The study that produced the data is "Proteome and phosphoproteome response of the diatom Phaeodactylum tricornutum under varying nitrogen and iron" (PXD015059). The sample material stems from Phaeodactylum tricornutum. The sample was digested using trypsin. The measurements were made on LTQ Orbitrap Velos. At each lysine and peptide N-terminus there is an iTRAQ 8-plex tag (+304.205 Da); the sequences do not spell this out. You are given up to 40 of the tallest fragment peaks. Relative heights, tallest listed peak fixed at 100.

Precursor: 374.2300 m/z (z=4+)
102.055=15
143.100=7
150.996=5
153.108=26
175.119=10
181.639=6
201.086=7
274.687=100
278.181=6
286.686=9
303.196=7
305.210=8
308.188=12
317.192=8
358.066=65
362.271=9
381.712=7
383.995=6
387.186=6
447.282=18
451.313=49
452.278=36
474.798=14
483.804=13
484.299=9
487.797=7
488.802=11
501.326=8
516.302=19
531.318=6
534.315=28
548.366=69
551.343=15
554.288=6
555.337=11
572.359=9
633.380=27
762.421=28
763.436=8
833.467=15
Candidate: AASVEALPK
Match probability: 90%
Elemental formula: C53[13C]14H116N16[15N]2O19 | Calculated monoisotopic mass: 1492.9075 Da | Backbone bonds with an ion: 7 of 8 | Protein: Glutamine synthetase (PTTT1_LOCUS15412, A0A8J9X178) | Location: 1-9 | Species: Phaeodactylum tricornutum | Measured neutral mass: 1492.891 Da
Fragment annotation: {"E immonium": 102.06, "int EA": 201.09, "y2++": 274.69, "whole tag": 305.21, "int ASVE": 387.19, "b2": 447.28, "y1": 451.31, "b3-H2O": 516.30, "b3": 534.32, "y2": 548.37, "b4": 633.38, "b5": 762.42, "b6": 833.47}